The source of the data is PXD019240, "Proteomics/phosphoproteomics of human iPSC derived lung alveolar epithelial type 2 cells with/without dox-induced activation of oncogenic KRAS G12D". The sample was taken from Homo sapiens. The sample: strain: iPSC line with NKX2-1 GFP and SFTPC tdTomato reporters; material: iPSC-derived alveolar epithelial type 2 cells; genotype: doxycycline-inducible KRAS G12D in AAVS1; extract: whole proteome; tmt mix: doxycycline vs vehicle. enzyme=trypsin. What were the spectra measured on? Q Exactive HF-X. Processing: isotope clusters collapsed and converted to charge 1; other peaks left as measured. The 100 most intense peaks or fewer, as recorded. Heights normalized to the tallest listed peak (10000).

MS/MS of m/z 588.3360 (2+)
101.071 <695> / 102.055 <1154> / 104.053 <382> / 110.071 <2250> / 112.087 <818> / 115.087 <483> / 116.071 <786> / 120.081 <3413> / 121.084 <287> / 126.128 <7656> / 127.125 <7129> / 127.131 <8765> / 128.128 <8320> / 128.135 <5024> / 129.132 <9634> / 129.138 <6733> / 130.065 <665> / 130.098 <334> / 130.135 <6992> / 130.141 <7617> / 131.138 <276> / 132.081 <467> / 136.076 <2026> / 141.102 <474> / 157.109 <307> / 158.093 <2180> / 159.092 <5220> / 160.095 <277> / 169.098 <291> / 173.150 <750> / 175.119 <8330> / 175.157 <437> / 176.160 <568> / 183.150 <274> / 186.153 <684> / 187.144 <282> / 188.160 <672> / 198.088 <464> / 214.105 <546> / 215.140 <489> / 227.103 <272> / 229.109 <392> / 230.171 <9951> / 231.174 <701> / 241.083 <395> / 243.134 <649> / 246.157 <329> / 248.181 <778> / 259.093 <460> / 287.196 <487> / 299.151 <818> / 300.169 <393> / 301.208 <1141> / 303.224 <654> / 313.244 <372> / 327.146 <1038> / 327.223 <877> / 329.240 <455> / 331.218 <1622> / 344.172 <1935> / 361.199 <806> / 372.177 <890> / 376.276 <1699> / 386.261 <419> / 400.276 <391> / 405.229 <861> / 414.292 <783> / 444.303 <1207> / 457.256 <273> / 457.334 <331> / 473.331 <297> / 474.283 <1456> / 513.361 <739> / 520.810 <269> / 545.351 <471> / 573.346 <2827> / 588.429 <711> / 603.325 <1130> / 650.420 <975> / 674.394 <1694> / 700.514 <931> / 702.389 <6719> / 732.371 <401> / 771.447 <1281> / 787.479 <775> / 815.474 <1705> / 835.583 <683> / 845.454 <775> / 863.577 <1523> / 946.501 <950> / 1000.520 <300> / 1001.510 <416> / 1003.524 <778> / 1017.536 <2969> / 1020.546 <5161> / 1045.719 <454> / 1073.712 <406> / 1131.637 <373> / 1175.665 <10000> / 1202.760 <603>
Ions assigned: 175.119 [y1 +R], 361.199 [y2 +W], 474.283 [y3 +I], 603.325 [y4 +E], 732.371 [y5 +E], 845.454 [y6 +L], 331.218 [b1 +[+229.1629]-T], 444.303 [b2 +L], 573.346 [b3 +E], 702.389 [b4 +E], 815.474 [b5 +I], 157.109 [y1-H2O], 158.093 [y1-NH3], 344.172 [y2-NH3], 457.256 [y3-NH3], 303.224 [a1], 545.351 [a3], 674.394 [a4], 787.479 [a5], 1175.665 [precursor], 372.177 [internal-LEE], 102.055 [immonium E], 112.087 [immonium R-NH3], 159.092 [immonium W], 230.171 [tag ion], 126.128 [reporter], 127.125 [reporter], 127.131 [reporter], 128.128 [reporter], 128.135 [reporter], 129.132 [reporter], 129.138 [reporter], 130.135 [reporter], 130.141 [reporter], 131.138 [reporter], 160.095 [immonium W isotope], 231.174 [tag ion isotope]
Putative peptide: [+229.1629]-TLEEIWR
Posterior probability: 99%
Chemical formula: C51[13C]4H87N12[15N]O15; Calculated mass: 1174.6549 Da; Precursor mass error: +2.2 ppm; Explained intensity: 72%; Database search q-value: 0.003; Protein: Coiled-coil domain-containing protein 71L (CCDC71L, Q8N9Z2); Location: 176-182; Organism: Homo sapiens; Measured neutral mass: 1174.657 Da; Order not shown by the fragments: none